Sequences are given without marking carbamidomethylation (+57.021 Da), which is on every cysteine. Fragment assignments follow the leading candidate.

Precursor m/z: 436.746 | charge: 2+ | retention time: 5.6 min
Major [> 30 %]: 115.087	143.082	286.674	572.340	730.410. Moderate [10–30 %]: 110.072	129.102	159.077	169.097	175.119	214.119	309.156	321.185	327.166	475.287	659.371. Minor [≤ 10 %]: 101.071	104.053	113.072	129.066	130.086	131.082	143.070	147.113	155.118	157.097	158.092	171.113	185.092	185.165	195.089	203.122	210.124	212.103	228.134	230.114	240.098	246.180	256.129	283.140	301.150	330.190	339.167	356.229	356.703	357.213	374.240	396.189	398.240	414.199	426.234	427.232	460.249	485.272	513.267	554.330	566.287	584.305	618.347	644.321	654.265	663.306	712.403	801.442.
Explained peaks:
147.11 y1 +K
246.18 y2 +V
374.24 y3 +Q
475.29 y4 +T
572.34 y5 +P
286.67 y5 2+
659.37 y6 +S
330.19 y6 2+
730.41 y7 +A
801.44 y8 +A
143.08 b2 +AA
214.12 b3 +A
301.15 b4 +S
129.10 y1-H2O
130.09 y1-NH3
356.23 y3-H2O
357.21 y3-NH3
554.33 y5-H2O
321.19 y6-H2O 2+
712.40 y7-H2O
356.70 y7-H2O 2+
283.14 b4-H2O
115.09 a2
131.08 AS-CO internal
157.10 SP-CO internal
159.08 AS internal
185.09 SP internal
212.10 TQ-H2O internal
228.13 QV internal
230.11 TQ internal
256.13 ASP internal
309.16 PTQ-H2O internal
327.17 PTQ internal
414.20 SPTQ internal
426.23 PTQV internal
101.07 imm Q
Proposed sequence: AAASPTQVK (0.99)
Elemental formula: C37H65N11O13; Calculated mass: 871.4763 Da; Explained intensity: 81%; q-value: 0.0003; Termini: one end was not made by the enzyme; Stretches of unproven order: none

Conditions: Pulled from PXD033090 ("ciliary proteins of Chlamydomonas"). Species of origin: Chlamydomonas reinhardtii. Recorded for this sample: strain: 21gr (CC-1690, mt+); genotype: wild type; material: cilia. Enzyme used for proteolysis: trypsin. Instrument: Q Exactive HF; fragmentation: HCD.